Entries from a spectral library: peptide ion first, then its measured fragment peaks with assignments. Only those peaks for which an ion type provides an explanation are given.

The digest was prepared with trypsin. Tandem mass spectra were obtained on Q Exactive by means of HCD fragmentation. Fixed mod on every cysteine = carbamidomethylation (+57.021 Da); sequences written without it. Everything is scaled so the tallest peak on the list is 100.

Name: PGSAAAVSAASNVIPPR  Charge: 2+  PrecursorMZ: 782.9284
155.082 11 b2
175.119 11 y1
213.159 3 internal-VI
214.119 5 a3
224.103 4 b3-H2O
242.114 21 b3
272.172 3 y2
285.155 9 a4
295.141 19 b4-H2O
313.151 21 b4
352.198 5 y3-NH3
356.193 14 a5
366.177 14 b5-H2O
369.225 94 y3
384.190 31 b5
427.230 12 a6
437.213 16 b6-H2O
455.226 48 b6
482.311 5 y4
526.297 11 a7
536.279 3 b7-H2O
554.295 22 b7
623.309 3 b8-H2O
641.324 4 b8
694.347 4 b9-H2O
695.422 3 y6
712.356 4 b9
765.392 8 b10-H2O
853.492 22 y8
924.532 32 y9
1011.559 100 y10
1110.628 50 y11
1181.666 43 y12
1196.629 17 b14
1252.706 27 y13
1410.772 3 y15
1467.791 3 y16
Match probability: 99%

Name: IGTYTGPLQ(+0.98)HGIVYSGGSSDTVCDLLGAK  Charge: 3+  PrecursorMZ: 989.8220
110.072 16 imm H
129.103 31 y1-H2O
136.076 100 imm Y
147.113 40 y1
171.113 34 b2
272.163 42 b3
275.172 56 y3
388.256 28 y4
611.327 17 b12-H2O^2
776.395 66 y7
875.465 52 y8
976.511 52 y9
1018.503 33 y20^2
1091.546 47 y10
1178.583 66 y11
1188.087 37 y23^2
1216.601 75 y24^2
1239.633 40 b12
1265.610 17 y12
1267.126 73 y25^2
1338.704 43 b13
1379.654 66 y14
1427.686 38 y28^2
1466.674 62 y15
1629.736 38 y16
Match probability: 95%

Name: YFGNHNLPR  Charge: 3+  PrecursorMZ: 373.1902
110.072 18 imm H
120.081 32 imm F
136.076 100 imm Y
175.120 8 y1
205.097 2 internal-FG
252.109 3 internal-NH
255.145 5 y2-NH3
272.172 13 y2
283.145 13 a2
309.130 1 internal-GNH
318.683 19 y5^2
358.151 2 b6-H2O^2
367.191 3 precursor-H2O^3
375.704 4 y6^2
385.257 9 y3
395.702 13 y7-NH3^2
404.215 16 y7^2
469.236 8 y8-NH3^2
477.750 18 y8^2
482.273 3 y4-NH3
499.299 23 y4
636.357 8 y5
750.403 1 y6
807.426 4 y7
Match probability: 99%

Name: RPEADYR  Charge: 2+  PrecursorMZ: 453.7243
112.087 6 imm R-NH3
136.076 25 imm Y
157.109 6 y1-H2O
158.092 5 y1-NH3
175.119 22 y1
321.156 6 y2-NH3
338.183 100 y2
445.215 8 precursor-NH3^2
552.243 12 b5-NH3
569.269 64 b5
750.343 11 y6
Match probability: 90%